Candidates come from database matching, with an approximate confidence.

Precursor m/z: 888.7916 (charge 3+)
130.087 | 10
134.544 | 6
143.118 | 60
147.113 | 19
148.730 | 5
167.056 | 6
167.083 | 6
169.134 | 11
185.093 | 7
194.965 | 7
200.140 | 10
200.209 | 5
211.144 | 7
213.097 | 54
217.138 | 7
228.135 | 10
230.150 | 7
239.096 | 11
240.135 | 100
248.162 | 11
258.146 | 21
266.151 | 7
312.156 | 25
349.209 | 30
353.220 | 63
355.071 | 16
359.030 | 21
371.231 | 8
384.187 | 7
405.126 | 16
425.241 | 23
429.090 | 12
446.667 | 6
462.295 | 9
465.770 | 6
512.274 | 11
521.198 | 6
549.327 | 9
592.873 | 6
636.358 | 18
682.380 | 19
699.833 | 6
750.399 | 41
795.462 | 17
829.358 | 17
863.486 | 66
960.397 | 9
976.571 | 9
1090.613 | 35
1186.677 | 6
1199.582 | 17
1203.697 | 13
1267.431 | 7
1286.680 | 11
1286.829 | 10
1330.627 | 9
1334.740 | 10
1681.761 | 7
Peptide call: (cam)-ISIPVDISDSDMMLNIINSSITTK - 0.70
Neutral mass: 2663.353 Da
Ions assigned: 147.113 (y1) | 248.162 (y2) | 349.209 (y3) | 462.295 (y4) | 549.327 (y5) | 636.358 (y6) | 750.399 (y7) | 863.486 (y8) | 976.571 (y9) | 1090.613 (y10) | 1203.697 (y11) | 1334.740 (y12) | 258.146 (b2) | 371.231 (b3) | 682.380 (b6) | 795.462 (b7) | 1199.582 (b11) | 1330.627 (b12) | 130.087 (y1-17) | 1186.677 (y11-17) | 240.135 (b2-18) | 353.220 (b3-18) | 143.118 (a1) | 230.150 (a2) | 200.140 (internal LN-28) | 211.144 (internal IP) | 228.135 (internal LN) | 312.156 (internal PVD) | 405.126 (internal SDSD) | 425.241 (internal IPVD) | 512.274 (internal PVDIS)

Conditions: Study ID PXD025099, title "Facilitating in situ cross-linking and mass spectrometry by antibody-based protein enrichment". The sample was prepared from Homo sapiens. Recorded for this sample: treatment: no cross-linker; extract: anti-CCT antibody immunoprecipitation. Digestion: trypsin. Fragmentation by HCD; spectra measured on Q Exactive HF.